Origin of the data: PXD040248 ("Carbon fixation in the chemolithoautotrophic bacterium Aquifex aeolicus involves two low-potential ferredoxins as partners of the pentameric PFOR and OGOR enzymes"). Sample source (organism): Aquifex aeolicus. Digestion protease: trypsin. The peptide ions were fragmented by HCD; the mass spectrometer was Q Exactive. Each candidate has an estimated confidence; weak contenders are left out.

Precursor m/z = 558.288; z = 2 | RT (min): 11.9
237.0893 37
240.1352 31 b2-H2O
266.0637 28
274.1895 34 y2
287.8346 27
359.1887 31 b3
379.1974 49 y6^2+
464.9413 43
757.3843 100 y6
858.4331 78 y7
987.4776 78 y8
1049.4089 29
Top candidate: KETPQEEVR, 0.99
PTMs: none | Chemical formula: C46H78N14O18 | Explained intensity: 71% | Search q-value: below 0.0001 | Source protein: Flagellar motor switch protein FliN (fliN, O67495) | Position in protein: 13-21 | Precursor neutral mass: 1114.561 Da